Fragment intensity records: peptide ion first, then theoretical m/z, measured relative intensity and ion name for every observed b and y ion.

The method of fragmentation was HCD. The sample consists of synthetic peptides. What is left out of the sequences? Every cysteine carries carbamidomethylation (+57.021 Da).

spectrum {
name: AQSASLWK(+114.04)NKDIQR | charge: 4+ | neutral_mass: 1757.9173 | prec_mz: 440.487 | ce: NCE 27
M/Z  norm. int.  annotation
175.12  4.0  y1
200.10  21.0  b2
287.14  3.0  b3
303.18  6.0  y2
330.20  2.0  y5++
358.17  1.0  b4
387.22  13.0  y6++
401.22  7.0  y8+++
416.26  12.0  y3
438.91  3.0  y9+++
445.20  5.0  b5
467.92  3.0  y10+++
491.60  2.0  y11+++
508.29  55.0  y7++
520.61  1.0  y12+++
531.29  13.0  y4
558.29  3.0  b6
601.33  100.0  y8++
657.87  22.0  y9++
659.38  5.0  y5
701.38  58.0  y10++
736.90  8.0  y11++
773.43  10.0  y6
780.42  2.0  y12++
1015.56  2.0  y7
}

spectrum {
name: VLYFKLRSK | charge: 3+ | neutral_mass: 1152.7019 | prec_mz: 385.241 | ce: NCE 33
M/Z  norm. int.  annotation
147.11  2.2  y1
213.16  7.6  b2
234.14  4.3  y2
252.17  1.1  y4++
316.22  13.0  y5++
389.75  31.5  y6++
390.25  22.8  y3
471.28  35.9  y7++
503.33  87.0  y4
527.82  10.9  y8++
631.42  100.0  y5
778.49  88.0  y6
941.56  14.1  y7
}

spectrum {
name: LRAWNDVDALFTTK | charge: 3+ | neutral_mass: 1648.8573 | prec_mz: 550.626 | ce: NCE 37
M/Z  norm. int.  annotation
147.11  6.0  y1
248.16  15.0  y2
264.16  2.0  b4++
270.19  7.0  b2
321.18  4.0  b5++
341.23  4.0  b3
349.21  20.0  y3
378.69  8.0  b6++
496.28  23.0  y4
527.31  10.0  b4
609.36  11.0  y5
641.35  16.0  b5
680.40  12.0  y6
756.38  100.0  b6
795.42  35.0  y7
855.45  2.0  b7
894.49  3.0  y8
970.47  8.0  b8
1041.51  3.0  b9
}

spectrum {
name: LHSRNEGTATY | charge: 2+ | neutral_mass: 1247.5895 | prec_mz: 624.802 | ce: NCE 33
M/Z  norm. int.  annotation
182.08  49.0  y1
251.15  91.0  b2
283.13  81.0  y2
448.22  83.0  b8++
483.74  89.0  b9++
534.27  37.0  b10++
568.26  20.0  y10++
737.37  22.0  b6
895.44  39.0  b8
966.48  100.0  b9
998.45  87.0  y9
}

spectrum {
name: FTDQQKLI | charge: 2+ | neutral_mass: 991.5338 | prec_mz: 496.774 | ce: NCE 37
M/Z  norm. int.  annotation
132.10  95.6  y1
245.19  46.7  y2
249.12  90.0  b2
364.15  16.7  b3
373.28  100.0  y3
492.21  34.4  b4
501.34  13.3  y4
620.27  31.1  b5
744.43  25.6  y6
748.36  8.9  b6
845.47  30.0  y7
861.45  17.8  b7
}

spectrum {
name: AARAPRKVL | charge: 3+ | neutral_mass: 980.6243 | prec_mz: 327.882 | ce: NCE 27
M/Z  norm. int.  annotation
132.10  30.6  y1
143.08  4.1  b2
231.17  2.0  y2
299.18  6.1  b3
312.19  14.3  b6++
342.23  6.1  y6++
370.22  4.1  b4
376.24  100.0  b7++
425.77  36.7  b8++
455.80  16.3  y8++
612.42  4.1  y5
}

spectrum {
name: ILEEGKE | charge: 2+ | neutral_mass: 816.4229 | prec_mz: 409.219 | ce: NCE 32
M/Z  norm. int.  annotation
148.06  11.0  y1
227.18  34.0  b2
276.16  44.0  y2
333.18  100.0  y3
356.22  5.0  b3
462.22  58.0  y4
591.26  97.0  y5
704.35  94.0  y6
}

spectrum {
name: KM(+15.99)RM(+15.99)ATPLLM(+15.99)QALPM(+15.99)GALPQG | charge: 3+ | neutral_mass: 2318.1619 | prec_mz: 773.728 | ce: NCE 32
M/Z  norm. int.  annotation
204.10  13.0  y2
301.15  100.0  y3
414.23  4.0  y4
537.79  1.0  b9++
611.31  1.0  b10++
675.34  2.0  b11++
710.86  8.0  b12++
751.36  1.0  b6
767.40  12.0  b13++
786.38  1.0  y8
917.96  2.0  b16++
953.47  4.0  b17++
1010.02  3.0  b18++
1533.80  3.0  b13
}

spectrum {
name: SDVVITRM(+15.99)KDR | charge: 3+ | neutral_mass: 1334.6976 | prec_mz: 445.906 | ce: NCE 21
M/Z  norm. int.  annotation
175.12  3.0  y1
203.07  22.0  b2
302.13  18.0  b3
361.19  2.0  y5++
401.20  6.0  b4
411.72  10.0  y6++
468.26  51.0  y7++
514.29  1.0  b5
517.79  100.0  y8++
567.33  88.0  y9++
581.30  2.0  b10++
624.84  15.0  y10++
}